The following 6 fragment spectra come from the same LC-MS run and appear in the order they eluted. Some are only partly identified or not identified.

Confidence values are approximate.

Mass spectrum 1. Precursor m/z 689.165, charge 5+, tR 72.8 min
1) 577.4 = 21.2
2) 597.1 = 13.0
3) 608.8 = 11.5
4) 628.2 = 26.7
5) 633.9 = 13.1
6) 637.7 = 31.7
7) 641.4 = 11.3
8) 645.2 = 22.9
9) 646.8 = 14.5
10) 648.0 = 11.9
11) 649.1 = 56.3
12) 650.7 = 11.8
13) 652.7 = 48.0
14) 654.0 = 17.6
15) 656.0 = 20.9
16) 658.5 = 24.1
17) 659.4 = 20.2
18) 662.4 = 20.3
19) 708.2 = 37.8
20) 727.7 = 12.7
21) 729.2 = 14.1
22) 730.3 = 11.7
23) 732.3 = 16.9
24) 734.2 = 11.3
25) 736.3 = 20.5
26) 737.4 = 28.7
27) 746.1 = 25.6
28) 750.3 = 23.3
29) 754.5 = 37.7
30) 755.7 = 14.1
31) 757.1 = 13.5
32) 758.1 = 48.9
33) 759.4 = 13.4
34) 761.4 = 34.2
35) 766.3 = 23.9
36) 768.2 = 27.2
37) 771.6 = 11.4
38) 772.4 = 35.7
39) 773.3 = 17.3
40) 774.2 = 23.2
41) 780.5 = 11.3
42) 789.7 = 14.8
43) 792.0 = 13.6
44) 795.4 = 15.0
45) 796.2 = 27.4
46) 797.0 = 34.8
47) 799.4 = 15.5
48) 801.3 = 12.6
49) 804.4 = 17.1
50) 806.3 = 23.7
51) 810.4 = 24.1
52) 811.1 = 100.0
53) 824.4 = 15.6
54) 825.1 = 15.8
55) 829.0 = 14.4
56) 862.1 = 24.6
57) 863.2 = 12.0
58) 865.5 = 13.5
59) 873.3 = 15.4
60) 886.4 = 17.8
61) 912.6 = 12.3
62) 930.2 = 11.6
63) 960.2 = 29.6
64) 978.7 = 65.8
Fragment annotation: {"y7": 824.4, "y16++": 862.1, "b8": 766.3}
Call: DSGPAPKLYEKFHFTTSGVAQRAKKTVDAYK selected as M+1 [90%]
Modifications: none; Organism: Schizosaccharomyces pombe; Residues whose order the peaks leave open: D1-L8, Y9-T15, T16-K24, K25-K31

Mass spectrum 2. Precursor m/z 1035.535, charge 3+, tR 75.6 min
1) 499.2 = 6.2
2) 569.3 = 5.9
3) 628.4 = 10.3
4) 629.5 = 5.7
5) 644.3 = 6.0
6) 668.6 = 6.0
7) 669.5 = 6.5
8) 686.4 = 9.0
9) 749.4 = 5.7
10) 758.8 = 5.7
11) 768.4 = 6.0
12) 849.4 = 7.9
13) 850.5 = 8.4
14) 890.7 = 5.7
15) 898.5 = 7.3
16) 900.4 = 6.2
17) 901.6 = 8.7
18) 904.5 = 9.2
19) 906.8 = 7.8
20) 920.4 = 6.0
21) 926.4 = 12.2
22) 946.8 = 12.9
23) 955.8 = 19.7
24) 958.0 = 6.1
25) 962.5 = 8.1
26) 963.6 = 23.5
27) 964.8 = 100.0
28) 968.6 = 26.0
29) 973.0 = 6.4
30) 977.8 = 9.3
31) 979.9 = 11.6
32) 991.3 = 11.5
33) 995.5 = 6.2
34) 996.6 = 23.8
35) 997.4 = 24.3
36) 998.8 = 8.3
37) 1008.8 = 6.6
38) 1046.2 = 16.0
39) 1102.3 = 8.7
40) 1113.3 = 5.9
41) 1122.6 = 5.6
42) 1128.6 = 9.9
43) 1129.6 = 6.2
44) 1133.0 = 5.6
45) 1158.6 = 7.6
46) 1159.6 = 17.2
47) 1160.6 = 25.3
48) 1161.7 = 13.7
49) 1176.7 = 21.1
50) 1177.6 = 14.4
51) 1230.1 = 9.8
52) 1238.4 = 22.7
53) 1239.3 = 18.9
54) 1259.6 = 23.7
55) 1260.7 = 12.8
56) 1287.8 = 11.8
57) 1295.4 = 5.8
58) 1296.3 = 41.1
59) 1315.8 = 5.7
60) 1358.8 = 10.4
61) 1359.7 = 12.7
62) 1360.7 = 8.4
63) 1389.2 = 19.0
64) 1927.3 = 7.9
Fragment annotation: {"y7": 904.5, "y11": 1359.7, "y16++": 964.8, "y17++ +Y": 1046.2, "y22++": 1296.3, "y24++ +GK": 1389.2, "y24+++": 926.4, "b6": 628.4, "b9 +GTN": 900.4, "b11 +IY": 1176.7, "b24++": 1358.8, "b8-H2O": 768.4, "b10-H2O": 995.5, "b10-NH3": 996.6, "b11-H2O": 1158.6, "y19++ or b11-NH3": 1159.6, "b11 M+1": 1177.6, "y11 M+1": 1360.7}
Call: DVLGKDGTNIYPTQNQVVEQKQ(+0.98)MQQKL selected as M+1 [25%]; DVLGKDGTNIYPTQNQVVEQKQMQ(+0.98)QKL selected as M+1 [20%]; DVLGKDGTNIYPTQN(+0.98)QVVEQKQMQQKL selected as M+1 [15%]; DVLGKDGTNIYPTQNQVVEQKQMQQ(+0.98)KL selected as M+1 [10%]

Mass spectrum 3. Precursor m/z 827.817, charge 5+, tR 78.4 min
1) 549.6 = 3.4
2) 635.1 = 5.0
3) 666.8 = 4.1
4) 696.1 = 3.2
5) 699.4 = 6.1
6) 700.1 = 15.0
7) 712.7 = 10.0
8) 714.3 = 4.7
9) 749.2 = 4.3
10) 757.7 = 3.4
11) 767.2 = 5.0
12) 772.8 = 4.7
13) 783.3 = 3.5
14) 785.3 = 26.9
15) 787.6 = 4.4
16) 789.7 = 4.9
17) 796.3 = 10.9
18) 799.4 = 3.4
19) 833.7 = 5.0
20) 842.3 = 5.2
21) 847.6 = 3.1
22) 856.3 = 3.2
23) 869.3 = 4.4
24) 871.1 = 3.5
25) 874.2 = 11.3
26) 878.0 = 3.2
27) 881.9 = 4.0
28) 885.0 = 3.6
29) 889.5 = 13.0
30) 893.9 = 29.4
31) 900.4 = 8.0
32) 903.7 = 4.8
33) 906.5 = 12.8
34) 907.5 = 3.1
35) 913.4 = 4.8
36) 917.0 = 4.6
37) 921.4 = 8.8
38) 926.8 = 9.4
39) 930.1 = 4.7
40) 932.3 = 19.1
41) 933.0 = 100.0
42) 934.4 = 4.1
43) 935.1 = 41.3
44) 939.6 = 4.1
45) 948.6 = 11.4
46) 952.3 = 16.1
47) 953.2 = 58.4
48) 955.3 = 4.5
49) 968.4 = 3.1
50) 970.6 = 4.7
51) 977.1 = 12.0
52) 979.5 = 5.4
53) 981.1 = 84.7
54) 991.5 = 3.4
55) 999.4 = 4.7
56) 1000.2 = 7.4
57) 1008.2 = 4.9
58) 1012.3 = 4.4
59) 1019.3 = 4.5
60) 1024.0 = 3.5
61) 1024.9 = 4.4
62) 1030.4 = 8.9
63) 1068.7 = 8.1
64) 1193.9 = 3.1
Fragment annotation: {"y14++": 785.3, "y19+++": 712.7, "y24+++": 900.4}
Call: DVLANEEGNRQIPSILSYHGDQEYHGVQARGQLVRNA selected as M+1 [85%]
Modifications: none; Residues whose order the peaks leave open: D1-P13, S14-Y18, H19-E23, Y24-A37

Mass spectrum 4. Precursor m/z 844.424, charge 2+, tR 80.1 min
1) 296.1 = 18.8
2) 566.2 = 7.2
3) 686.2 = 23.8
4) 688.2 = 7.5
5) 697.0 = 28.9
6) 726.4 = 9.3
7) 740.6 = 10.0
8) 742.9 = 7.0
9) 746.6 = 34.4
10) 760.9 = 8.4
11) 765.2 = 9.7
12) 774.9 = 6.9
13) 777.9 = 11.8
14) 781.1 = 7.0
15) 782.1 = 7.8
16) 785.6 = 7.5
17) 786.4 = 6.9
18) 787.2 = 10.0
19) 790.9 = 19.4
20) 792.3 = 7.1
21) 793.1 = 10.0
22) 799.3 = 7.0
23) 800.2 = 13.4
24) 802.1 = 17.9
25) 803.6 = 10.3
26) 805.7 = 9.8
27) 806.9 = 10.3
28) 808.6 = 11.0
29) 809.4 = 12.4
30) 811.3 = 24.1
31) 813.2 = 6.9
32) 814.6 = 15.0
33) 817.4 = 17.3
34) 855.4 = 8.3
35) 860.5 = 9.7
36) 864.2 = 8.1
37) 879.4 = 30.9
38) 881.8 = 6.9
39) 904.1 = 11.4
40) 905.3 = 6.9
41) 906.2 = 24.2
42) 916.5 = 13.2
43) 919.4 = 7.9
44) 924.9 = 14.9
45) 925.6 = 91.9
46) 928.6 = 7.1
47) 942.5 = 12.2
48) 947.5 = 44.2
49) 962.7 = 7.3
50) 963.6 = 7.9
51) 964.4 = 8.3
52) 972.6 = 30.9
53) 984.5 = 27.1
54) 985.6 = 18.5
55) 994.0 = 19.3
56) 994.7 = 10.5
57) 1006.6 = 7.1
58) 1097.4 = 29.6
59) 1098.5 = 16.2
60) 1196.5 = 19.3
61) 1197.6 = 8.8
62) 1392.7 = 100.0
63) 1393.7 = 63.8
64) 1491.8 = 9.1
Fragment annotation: {"y5": 566.2, "y6 +C(+57.02)": 726.4, "y7 +E": 855.4, "y8 +E": 984.5, "y9 +I": 1097.4, "y10 +V": 1196.5, "y12 +PV": 1392.7, "y12++": 697.0, "y13 +V": 1491.8, "y13++": 746.6, "b3 +PVV": 296.1, "b9": 962.7, "y8 M+1": 985.6, "y9 M+1": 1098.5, "y10 M+1": 1197.6, "y12 M+1": 1393.7}
Call: PVVPVVIEEC(+57.02)GTC(+57.02)TK [99%]
Modifications: carbamidomethylation on C10 and carbamidomethylation on C13; Organism: Schizosaccharomyces pombe; Residues whose order the peaks leave open: P1-V2, P4-V5, G11-K15

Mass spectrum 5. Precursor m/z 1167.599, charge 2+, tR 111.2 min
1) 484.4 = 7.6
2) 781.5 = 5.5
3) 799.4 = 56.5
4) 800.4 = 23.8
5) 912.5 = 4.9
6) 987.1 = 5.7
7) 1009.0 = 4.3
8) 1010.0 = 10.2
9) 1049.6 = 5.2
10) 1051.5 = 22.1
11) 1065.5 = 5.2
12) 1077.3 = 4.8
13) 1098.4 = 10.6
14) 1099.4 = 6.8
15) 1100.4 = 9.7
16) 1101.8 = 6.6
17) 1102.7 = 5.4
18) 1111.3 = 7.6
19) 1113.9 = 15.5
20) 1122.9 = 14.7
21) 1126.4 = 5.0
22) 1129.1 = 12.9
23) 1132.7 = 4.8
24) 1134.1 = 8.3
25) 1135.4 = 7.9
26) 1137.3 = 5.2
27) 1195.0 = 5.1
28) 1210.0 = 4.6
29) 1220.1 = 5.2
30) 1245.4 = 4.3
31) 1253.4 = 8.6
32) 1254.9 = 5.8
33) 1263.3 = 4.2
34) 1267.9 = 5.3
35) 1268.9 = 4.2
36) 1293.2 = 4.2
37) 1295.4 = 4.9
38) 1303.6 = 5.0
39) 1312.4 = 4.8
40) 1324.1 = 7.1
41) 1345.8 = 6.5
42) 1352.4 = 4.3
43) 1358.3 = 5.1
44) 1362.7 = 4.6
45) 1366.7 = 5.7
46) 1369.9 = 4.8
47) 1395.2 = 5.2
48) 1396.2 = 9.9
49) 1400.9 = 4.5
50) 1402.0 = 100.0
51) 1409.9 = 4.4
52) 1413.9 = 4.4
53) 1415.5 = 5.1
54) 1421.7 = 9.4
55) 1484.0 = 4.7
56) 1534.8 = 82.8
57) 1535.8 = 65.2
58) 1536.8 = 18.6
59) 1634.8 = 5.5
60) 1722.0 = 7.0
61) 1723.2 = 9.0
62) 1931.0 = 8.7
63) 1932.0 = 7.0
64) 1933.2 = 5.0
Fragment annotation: {"y8": 799.4, "y9 +I": 912.5, "y15": 1634.8, "y16 +S": 1722.0, "b9": 1065.5, "b12 +NNQ": 1421.7, "b13 +I": 1534.8, "b17": 1931.0, "b18++ +S": 1010.0, "y8-H2O": 781.5, "y8 M+1": 800.4, "b13 M+1": 1535.8, "y16 M+1": 1723.2, "b17 M+1": 1932.0}
Call: DFVSYSPRLNNQIPGELSPSI selected as M+1 [90%]
Modifications: none; Organism: Schizosaccharomyces pombe; Residues whose order the peaks leave open: D1-Y5, P7-L9, N10-Q12, P14-L17, P19-I21

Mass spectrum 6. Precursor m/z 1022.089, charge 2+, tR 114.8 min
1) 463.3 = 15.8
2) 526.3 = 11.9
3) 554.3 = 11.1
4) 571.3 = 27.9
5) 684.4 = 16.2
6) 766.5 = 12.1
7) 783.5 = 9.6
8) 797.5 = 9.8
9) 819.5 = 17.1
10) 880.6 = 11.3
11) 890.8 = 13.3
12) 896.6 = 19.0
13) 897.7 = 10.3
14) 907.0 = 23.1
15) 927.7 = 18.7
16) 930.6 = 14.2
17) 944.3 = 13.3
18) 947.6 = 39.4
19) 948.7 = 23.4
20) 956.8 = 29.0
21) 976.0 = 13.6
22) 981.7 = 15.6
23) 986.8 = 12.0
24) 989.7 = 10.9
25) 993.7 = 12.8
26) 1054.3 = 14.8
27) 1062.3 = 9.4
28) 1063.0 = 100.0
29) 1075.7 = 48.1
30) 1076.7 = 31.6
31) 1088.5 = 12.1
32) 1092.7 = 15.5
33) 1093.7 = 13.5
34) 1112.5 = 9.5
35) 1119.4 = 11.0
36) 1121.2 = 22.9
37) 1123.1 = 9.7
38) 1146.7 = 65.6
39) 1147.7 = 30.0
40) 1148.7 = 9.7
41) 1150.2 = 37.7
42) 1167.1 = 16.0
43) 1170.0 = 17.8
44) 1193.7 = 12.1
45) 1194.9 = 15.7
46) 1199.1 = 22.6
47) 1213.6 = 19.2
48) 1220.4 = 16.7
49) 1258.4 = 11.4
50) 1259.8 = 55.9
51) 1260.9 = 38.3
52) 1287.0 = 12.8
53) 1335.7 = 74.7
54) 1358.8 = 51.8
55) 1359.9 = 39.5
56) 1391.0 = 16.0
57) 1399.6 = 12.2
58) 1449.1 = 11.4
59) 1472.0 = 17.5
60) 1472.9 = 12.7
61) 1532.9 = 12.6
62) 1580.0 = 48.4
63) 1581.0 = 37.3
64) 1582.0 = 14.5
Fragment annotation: {"y4": 463.3, "y7 +RSL": 819.5, "y8 +Q": 947.6, "y9 +K": 1075.7, "y10 +A": 1146.7, "y11 +L": 1259.8, "y12 +V": 1358.8, "y13 +I": 1472.0, "b5": 571.3, "b6 +I": 684.4, "b7 +V": 783.5, "b8 +L": 896.6, "b14": 1580.0, "y8-NH3": 930.6, "b5-NH3": 554.3, "b7-NH3": 766.5, "b8 M+1": 897.7, "y8 M+1": 948.7, "y9 M+1": 1076.7, "y10 M+1": 1147.7, "y11 M+1": 1260.9, "y12 M+1": 1359.9, "y13 M+1": 1472.9, "b14 M+1": 1581.0}
Call: DDLNLIVLAKQRSLPVTF selected as M+1 [99%]
Modifications: none; Organism: Schizosaccharomyces pombe; Residues whose order the peaks leave open: D1-L5, R12-L14, P15-F18

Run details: The biological source of the sample is Schizosaccharomyces pombe OY26. The sample: strain: oy26; material: whole cell lysate; extract: in-gel digest with AspN. The peptides come from proteins digested with Asp-N. The mass spectrometer used was LTQ Orbitrap Elite, with CID as the fragmentation method. Fragment masses are of low resolution, good to about 0.5 m/z.